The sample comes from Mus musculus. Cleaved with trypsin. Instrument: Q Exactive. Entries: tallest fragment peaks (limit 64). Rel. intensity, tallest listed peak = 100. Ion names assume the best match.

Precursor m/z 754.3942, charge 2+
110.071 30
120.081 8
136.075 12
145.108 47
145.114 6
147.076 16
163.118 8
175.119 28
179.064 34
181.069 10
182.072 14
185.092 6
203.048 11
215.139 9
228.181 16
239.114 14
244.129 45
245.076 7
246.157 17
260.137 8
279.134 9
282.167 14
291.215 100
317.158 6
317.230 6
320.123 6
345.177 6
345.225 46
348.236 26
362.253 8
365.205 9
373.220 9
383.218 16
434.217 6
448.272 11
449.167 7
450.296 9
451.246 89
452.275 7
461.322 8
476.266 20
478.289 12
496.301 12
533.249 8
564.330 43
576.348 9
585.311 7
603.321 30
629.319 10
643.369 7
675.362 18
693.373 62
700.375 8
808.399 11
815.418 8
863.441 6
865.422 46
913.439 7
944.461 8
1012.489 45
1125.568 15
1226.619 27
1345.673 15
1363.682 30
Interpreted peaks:
- 110.071: H immonium
- 120.081: F immonium
- 145.108: intact tag
- 215.139: internal TL
- 245.076: internal DE
- 282.167: b1
- 291.215: y1
- 320.123: internal FGD
- 365.205: b2-H2O
- 383.218: b2
- 434.217: y2-NH3
- 449.167: internal FGDE
- 451.246: y2
- 478.289: b3-H2O
- 496.301: b3
- 564.330: y3
- 643.369: b4
- 675.362: y4-H2O
- 693.373: y4
- 808.399: y5
- 815.418: b6
- 865.422: y6
- 944.461: b7
- 1012.489: y7
- 1125.568: y8
- 1226.619: y9
Leading candidate: (+144.10)-HTLFGDELC(+57.02)K(+144.10)
Assignment confidence: 0.99
Formula: C61[13C]6H106N16[15N]2O19S; Calculated mass: 1506.7744 Da; Backbone bonds with an ion: 9 of 9; Organism: Bos taurus; Observed mass: 1506.774 Da; Specificity: one end was not made by the enzyme